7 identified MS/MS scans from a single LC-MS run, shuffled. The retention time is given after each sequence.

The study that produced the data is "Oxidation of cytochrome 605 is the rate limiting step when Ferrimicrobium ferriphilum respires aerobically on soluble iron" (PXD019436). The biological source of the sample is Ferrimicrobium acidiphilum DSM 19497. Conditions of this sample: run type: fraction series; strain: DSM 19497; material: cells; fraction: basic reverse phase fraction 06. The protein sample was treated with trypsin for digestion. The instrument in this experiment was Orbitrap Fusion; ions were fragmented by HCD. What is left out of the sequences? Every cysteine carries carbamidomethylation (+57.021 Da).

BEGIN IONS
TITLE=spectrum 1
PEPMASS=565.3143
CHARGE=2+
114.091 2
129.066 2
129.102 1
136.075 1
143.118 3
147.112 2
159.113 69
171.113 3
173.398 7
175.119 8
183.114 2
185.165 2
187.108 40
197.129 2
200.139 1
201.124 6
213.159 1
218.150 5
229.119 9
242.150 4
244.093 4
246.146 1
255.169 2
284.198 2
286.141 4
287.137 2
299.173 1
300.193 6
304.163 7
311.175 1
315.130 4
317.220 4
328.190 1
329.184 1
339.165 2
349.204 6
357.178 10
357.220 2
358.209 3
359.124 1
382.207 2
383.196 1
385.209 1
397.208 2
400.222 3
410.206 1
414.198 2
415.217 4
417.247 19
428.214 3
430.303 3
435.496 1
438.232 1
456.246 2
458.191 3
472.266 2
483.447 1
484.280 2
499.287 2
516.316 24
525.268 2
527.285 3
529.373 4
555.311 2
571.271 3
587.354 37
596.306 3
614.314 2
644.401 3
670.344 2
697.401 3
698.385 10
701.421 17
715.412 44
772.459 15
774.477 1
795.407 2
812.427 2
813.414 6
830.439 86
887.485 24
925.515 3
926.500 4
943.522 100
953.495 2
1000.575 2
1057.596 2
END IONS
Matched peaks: 175.12 y1+ +R; 304.16 y2+ +E; 417.25 y3+ +L; 516.32 y4+ +V; 587.35 y5+ +A; 715.41 y6+ +Q; 358.21 y6++; 830.44 y7+ +D; 943.52 y8+ +L; 472.27 y8++; 187.11 b2+ +SV; 300.19 b3+ +L; 415.22 b4+ +D; 614.31 b6+ +QA; 287.14 y2-NH3+; 400.22 y3-NH3+; 499.29 y4-NH3+; 697.40 y6-H2O+; 698.39 y6-NH3+; 349.20 y6-H2O++; 812.43 y7-H2O+; 813.41 y7-NH3+; 925.52 y8-H2O+; 926.50 y8-NH3+; 397.21 b4-H2O+; 525.27 b5-H2O+; 596.31 b6-H2O+; 159.11 a2+; 143.12 internal AV-CO; 171.11 internal AV; 185.17 internal VL-CO; 201.12 internal LD-CO; 213.16 internal VL; 229.12 internal LD; 244.09 internal DQ; 284.20 internal AVL; 299.17 internal QAV; 315.13 internal DQA; 328.19 internal VLD; 414.20 internal DQAV; 456.25 internal VLDQ
Putative peptide: SVLDQAVLER - 99%
Probable co-eluting peptide: AGLDAGDVLVAK (2+, m/z 564.82): 129.07 b2+; 147.11 y1+; 218.15 y2+; 242.15 b3+; 317.22 y3+; 357.18 b4+; 428.21 b5+; 430.30 y4+; 529.37 y5+; 644.40 y6+; 701.42 y7+; 772.46 y8+; 887.49 y9+; 1000.58 y10+; 1057.60 y11+
RT: 30.4 min

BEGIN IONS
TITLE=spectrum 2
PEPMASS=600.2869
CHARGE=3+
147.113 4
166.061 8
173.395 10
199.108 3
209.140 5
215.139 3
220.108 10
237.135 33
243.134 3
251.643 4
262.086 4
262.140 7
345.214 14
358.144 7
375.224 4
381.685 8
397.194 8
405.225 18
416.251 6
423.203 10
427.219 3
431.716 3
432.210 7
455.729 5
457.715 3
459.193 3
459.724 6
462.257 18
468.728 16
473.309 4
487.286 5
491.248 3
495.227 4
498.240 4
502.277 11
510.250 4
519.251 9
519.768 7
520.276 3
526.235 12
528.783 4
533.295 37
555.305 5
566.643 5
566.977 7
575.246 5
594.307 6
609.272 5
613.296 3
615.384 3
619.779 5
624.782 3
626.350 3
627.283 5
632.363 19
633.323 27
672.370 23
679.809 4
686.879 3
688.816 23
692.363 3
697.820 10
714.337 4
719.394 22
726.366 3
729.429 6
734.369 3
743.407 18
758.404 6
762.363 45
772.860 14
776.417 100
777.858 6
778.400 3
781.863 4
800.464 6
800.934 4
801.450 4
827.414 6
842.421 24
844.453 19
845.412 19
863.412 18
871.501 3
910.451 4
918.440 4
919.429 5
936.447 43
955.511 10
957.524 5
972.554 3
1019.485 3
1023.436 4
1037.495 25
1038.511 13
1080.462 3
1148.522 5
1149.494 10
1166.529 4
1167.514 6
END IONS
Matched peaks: 147.11 y1+ +K; 262.14 y2+ +D; 375.22 y3+ +L; 462.26 y4+ +S; 533.30 y5+ +A; 632.36 y6+ +V; 719.39 y7+ +S; 776.42 y8+ +G; 936.45 y9+ +C; 468.73 y9++; 1037.50 y10+ +T; 519.25 y10++; 1166.53 y11+ +E; 697.82 y13++ +PM; 781.86 y15++ +PA; 237.14 b2+ +VH; 405.23 b4+ +PA; 502.28 b5+ +P; 251.64 b5++; 633.32 b6+ +M; 762.36 b7+ +E; 381.69 b7++; 863.41 b8+ +T; 432.21 b8++; 1023.44 b9+ +C; 1080.46 b10+ +G; 758.40 y8-H2O+; 918.44 y9-H2O+; 919.43 y9-NH3+; 459.72 y9-H2O++; 1019.49 y10-H2O+; 510.25 y10-H2O++; 1148.52 y11-H2O+; 688.82 y13-H2O++; 772.86 y15-H2O++; 423.20 b8-H2O++; 1149.49 b11-H2O+; 575.25 b11-H2O++; 624.78 b12-H2O++; 209.14 a2+; 734.37 a7+; 262.09 internal TC; 358.14 internal PME; 397.19 internal PAPM; 459.19 internal PMET; 526.24 internal PAPME; 627.28 internal PAPMET
Putative peptide: VHPAPMETCGSVASLDK - 99%
RT: 24.3 min

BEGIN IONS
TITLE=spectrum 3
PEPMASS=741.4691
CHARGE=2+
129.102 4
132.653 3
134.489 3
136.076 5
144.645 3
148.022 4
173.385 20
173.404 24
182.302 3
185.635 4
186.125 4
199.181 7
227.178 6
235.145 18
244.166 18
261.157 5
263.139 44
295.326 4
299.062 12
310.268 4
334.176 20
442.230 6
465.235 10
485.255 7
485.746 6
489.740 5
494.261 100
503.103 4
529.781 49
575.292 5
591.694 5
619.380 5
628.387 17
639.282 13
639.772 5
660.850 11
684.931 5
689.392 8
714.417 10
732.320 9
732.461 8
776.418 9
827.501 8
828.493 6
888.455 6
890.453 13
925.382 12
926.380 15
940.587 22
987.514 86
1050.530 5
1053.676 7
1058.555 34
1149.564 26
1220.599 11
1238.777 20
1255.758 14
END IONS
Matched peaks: 244.17 y2+ +PK; 714.42 y6+; 827.50 y7+ +L; 940.59 y8+ +L; 1053.68 y9+ +I; 1255.76 y11+ +TT; 628.39 y11++; 684.93 y12++ +L; 227.18 b2+ +LL; 1238.78 b11+; 129.10 y1-H2O+; 619.38 y11-H2O++; 199.18 a2+; 732.46 p-H2O++
Putative peptide: LLTTILLNDKLPK - 99%
RT: 35.5 min

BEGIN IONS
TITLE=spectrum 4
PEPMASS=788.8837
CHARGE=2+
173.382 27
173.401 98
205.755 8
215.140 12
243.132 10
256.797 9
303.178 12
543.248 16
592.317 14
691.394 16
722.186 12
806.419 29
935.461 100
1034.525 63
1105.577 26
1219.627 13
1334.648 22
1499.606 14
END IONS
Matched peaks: 303.18 y3+ +AGR; 592.32 y6+ +FAA; 691.39 y7+ +V; 806.42 y8+ +D; 935.46 y9+ +E; 1034.53 y10+ +V; 1105.58 y11+ +A; 1219.63 y12+ +N; 1334.65 y13+ +D; 243.13 b2+ +IE; 543.25 b5+ +DNA; 215.14 a2+
Putative peptide: IEDNAVEDVFAAAGR - 99%
RT: 38.0 min

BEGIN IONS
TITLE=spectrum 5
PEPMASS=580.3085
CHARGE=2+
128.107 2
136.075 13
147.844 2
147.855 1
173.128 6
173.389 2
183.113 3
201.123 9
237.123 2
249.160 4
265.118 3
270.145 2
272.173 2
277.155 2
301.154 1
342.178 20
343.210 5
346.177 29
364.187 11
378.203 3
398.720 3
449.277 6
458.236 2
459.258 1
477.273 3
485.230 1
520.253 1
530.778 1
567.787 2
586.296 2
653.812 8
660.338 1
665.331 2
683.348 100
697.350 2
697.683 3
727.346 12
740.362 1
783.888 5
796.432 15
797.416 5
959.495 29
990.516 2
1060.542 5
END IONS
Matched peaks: 272.17 y2+ +PR; 343.21 y3+ +A; 458.24 y4+ +D; 586.30 y5+ +Q; 683.35 y6+ +P; 342.18 y6++; 796.43 y7+ +L; 398.72 y7++; 959.50 y8+ +Y; 1060.54 y9+ +T; 530.78 y9++; 201.12 b2+ +VT; 364.19 b3+ +Y; 477.27 b4+ +L; 665.33 y6-H2O+; 183.11 b2-H2O+; 346.18 b3-H2O+; 459.26 b4-H2O+; 173.13 a2+; 449.28 a4+; 237.12 internal TY-CO; 249.16 internal YL-CO; 265.12 internal TY; 277.16 internal YL; 378.20 internal TYL; 136.08 immonium Y
Putative peptide: VTYLPQDAPR - 99%
RT: 25.2 min

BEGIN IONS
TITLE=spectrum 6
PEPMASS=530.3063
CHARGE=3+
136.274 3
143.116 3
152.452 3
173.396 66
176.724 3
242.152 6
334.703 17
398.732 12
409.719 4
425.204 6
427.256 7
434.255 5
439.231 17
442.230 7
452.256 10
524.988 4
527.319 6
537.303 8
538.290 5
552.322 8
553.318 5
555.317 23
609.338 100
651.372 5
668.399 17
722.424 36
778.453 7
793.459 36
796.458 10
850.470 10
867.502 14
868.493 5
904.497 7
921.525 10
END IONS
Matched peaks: 439.23 y3+ +TYR; 552.32 y4+ +L; 609.34 y5+ +G; 722.42 y6+ +L; 793.46 y7+ +A; 921.53 y8+ +Q; 442.23 b4+; 555.32 b5+ +L; 668.40 b6+ +L; 796.46 b7+ +Q; 867.50 b8+ +A; 904.50 y8-NH3+; 452.26 y8-H2O++; 425.20 b4-NH3+; 537.30 b5-H2O+; 538.29 b5-NH3+; 651.37 b6-NH3+; 778.45 b7-H2O+; 850.47 b8-NH3+; 527.32 a5+; 242.15 internal LQ; 427.26 internal AELL
Putative peptide: QAELLLQALGLTYR - 99%
RT: 46.0 min

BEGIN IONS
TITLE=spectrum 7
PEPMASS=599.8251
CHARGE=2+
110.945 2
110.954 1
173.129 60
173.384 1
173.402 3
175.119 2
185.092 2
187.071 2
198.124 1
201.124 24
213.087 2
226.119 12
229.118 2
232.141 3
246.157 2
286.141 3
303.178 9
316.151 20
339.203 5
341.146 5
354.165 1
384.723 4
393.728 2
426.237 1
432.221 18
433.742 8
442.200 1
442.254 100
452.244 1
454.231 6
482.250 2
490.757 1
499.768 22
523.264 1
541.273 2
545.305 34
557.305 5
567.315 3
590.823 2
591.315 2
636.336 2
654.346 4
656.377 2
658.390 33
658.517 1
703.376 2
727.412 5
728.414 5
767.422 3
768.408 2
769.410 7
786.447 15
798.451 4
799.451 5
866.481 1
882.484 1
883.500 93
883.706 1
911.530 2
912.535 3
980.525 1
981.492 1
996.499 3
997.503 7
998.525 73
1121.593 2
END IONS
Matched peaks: 175.12 y1+ +R; 232.14 y2+ +G; 303.18 y3+ +A; 432.22 y4+ +E; 545.31 y5+ +L; 658.39 y6+ +L; 786.45 y7+ +Q; 393.73 y7++; 883.50 y8+ +P; 442.25 y8++; 998.53 y9+ +D; 499.77 y9++; 201.12 b2+ +SI; 316.15 b3+ +D; 654.35 b6+ +PQL; 384.72 y7-H2O++; 866.48 y8-NH3+; 433.74 y8-NH3++; 980.53 y9-H2O+; 981.49 y9-NH3+; 490.76 y9-H2O++; 636.34 b6-H2O+; 173.13 a2+; 590.82 p-H2O++; 591.32 p-NH3++; 185.09 internal DP-CO; 198.12 internal PQ-CO; 213.09 internal DP; 226.12 internal PQ; 229.12 internal ID; 339.20 internal PQL; 341.15 internal DPQ; 454.23 internal IDPQ
Putative peptide: SIDPQLLEAGR - 99%
RT: 30.3 min